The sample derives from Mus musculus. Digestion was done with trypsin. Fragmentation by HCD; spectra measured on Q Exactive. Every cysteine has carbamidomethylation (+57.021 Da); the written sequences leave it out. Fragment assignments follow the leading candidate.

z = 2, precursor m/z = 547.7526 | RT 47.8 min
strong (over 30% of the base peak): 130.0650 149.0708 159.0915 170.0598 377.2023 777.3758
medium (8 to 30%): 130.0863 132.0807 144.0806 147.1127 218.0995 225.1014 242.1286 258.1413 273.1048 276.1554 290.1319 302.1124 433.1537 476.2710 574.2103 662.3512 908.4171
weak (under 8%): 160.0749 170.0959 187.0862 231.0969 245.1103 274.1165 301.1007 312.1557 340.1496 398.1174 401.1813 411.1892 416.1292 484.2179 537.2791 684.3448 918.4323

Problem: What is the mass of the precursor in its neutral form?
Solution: 1093.491 Da, from (m/z − 1.00728) × 2.

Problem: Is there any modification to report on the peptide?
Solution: Modifications to report: none.

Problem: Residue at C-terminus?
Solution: Lysine, written K.

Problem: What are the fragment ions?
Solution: 147.1127: y1; 276.1554: y2; 377.2023: y3; 476.2710: y4; 662.3512: y5; 777.3758: y6; 908.4171: y7; 433.1537: b3; 130.0863: y1-NH3; 258.1413: y2-H2O; 290.1319: a2; 231.0969: int. TE; 274.1165: int. DW-CO; 302.1124: int. DW; 401.1813: int. DWV; 159.0915: imm(W)

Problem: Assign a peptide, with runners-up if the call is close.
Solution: WMDWVTEK, 0.99

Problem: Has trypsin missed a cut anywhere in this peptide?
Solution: Count: 0.

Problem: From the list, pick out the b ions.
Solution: b3.

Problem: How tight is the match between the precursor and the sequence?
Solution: m/z calculated: 547.7524. Resulting error: +0.3 ppm.